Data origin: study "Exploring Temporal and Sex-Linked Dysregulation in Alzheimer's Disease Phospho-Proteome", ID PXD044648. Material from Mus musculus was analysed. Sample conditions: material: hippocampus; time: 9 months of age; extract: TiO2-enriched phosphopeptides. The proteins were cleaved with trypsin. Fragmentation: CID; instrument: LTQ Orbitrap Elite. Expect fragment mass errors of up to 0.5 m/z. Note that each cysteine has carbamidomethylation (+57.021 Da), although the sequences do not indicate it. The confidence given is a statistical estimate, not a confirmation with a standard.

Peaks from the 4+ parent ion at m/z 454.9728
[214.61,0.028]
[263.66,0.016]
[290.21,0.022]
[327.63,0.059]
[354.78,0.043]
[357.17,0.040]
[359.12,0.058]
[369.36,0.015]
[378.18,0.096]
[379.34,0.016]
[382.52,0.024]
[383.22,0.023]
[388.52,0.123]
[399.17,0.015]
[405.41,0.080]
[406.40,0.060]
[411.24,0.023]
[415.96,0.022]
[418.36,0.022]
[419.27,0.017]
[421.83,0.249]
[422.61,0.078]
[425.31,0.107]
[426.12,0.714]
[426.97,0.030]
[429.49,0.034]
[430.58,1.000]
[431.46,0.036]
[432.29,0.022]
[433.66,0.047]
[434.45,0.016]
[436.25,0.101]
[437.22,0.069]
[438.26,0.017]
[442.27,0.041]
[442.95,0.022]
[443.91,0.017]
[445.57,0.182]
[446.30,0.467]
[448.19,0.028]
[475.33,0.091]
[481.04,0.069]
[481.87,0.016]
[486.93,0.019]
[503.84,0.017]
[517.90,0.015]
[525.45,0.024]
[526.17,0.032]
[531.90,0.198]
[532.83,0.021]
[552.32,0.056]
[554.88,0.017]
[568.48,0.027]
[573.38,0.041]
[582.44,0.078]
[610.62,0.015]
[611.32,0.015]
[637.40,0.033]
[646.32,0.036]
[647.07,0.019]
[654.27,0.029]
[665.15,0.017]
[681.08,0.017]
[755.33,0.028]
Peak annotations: 359.12 (y3), 378.18 (y6++), 388.52 (b11+++), 425.31 (b4-NH3), 430.58 (p-H3PO4++++), 475.33 (b9++), 526.17 (y4), 531.90 (b10++), 654.27 (y5), 755.33 (y6)
Assignment: ARVDHGAEIITQS[+79.9663]PSR (probable)
Elemental formula: C72H122N25O28P | Calculated monoisotopic mass: 1815.8629 Da | Error: -0.4 ppm | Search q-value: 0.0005 | Protein: Microtubule-associated protein 2 (Map2, P20357) | Residues: 1771-1786 | Protein's organism: Mus musculus | Precursor neutral mass: 1815.862 Da | Residues the ladder does not order: A1-I9, P14-R16